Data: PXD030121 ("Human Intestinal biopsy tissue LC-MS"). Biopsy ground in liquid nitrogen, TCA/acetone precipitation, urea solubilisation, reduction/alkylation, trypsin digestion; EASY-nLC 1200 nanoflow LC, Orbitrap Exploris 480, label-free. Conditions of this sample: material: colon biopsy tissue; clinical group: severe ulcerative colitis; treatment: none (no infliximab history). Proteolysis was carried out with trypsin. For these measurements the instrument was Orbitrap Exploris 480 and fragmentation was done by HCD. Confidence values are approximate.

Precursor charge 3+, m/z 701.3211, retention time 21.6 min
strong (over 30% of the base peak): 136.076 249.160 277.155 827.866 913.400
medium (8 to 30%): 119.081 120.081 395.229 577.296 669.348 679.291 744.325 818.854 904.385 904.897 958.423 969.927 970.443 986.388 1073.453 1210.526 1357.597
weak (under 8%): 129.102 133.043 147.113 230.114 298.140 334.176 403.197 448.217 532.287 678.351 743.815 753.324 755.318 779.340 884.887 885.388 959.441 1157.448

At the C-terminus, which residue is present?
The residue is lysine (K).

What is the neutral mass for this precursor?
It is 2100.941 Da, since (m/z − 1.00728) × 3 gives that value.

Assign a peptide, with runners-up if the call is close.
YLGNPAEFHDSSDHHTFK
Estimated confidence: high, 99%

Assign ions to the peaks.
120.081 imm. F
129.102 y1-H2O
136.076 imm. Y
147.113 y1
249.160 a2
277.155 b2
298.140 int. PAE
334.176 b3
395.229 y3
448.217 b4
532.287 y4
669.348 y5
679.291 y11²⁺
743.815 y12²⁺
779.340 y13²⁺
818.854 y14-H2O²⁺
827.866 y14²⁺
884.887 y15²⁺
885.388 y15²⁺+i
904.385 y16-H2O²⁺
904.897 b16²⁺
913.400 y16²⁺
969.927 y17²⁺
1073.453 y9
1210.526 y10
1357.597 y11